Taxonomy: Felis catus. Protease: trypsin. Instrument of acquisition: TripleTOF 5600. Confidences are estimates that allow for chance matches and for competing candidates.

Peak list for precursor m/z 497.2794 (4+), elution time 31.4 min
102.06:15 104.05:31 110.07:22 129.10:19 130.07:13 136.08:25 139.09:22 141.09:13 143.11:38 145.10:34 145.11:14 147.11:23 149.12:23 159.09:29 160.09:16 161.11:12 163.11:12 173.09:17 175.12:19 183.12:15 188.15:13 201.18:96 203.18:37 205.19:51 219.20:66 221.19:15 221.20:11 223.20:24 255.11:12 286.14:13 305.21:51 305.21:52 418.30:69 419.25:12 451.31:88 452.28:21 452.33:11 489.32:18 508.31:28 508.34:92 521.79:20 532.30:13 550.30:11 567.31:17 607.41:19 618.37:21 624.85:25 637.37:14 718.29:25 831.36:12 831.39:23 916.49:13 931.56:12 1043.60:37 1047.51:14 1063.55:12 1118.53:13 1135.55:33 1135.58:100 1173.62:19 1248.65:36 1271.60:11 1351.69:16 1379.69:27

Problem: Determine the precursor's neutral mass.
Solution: 1985.088 Da, found by subtracting 1.00728 from the m/z and multiplying the difference by 4.

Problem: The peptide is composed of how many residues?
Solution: Number of residues: 12.

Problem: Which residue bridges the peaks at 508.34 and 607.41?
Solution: The observed gap, 99.07, agrees with the residue mass of valine (V), 99.07.

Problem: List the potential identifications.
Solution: (itraq8)-LAEMDRDLMVGK(itraq8) - 99%

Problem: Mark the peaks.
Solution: 451.31 = y1; 508.34 = y2; 607.41 = y3; 418.30 = b1; 489.32 = b2; 618.37 = b3; 1135.58 = b7; 1248.65 = b8; 1379.69 = b9; 1351.69 = y9-NH3; 1118.53 = b7-NH3; 104.05 = Imm-M; 305.21 = whole tag

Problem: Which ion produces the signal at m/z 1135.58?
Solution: The ion b7 gives the peak at m/z 1135.58; it corresponds to the first 7 residues (LAEMDRD), charge 1+.

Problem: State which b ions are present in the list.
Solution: b1, b2, b3, b7, b8 and b9.

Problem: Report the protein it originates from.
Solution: Beta-catenin-interacting ICAT domain-containing protein (LZIC, A0ABI8A655), residues 143 to 154.